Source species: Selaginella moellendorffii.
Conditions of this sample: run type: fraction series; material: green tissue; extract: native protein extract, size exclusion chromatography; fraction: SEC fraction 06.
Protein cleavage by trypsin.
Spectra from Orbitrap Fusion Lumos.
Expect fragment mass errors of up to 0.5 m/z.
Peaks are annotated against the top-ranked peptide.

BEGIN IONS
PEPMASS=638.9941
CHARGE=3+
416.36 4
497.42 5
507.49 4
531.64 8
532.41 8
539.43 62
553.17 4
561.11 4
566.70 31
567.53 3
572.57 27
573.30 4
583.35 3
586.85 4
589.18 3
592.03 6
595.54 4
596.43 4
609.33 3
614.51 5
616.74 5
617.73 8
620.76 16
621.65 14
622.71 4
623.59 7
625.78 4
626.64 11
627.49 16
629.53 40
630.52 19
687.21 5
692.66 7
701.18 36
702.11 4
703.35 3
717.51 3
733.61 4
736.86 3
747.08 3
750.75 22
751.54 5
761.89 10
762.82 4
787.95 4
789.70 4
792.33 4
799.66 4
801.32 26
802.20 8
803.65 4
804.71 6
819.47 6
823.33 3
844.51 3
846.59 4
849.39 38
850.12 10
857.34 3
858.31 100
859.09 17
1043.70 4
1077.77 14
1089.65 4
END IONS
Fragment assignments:
846.59: y7
701.18: y11++
801.32: y13++ +TV
858.31: y14++ +N
572.57: y14+++
750.75: y12++ or b13++
Potential peptides:
  SLNTVW[Dioxidation]AQHLSDDLKR, highly likely, 90%
Mods: dioxidation on W6 | Elemental formula: C82H131N25O28 | Calculated mass: 1913.9595 Da | Mass error: +0.5 ppm | Bond coverage: 4 of 15 | Neutral mass: 1913.960 Da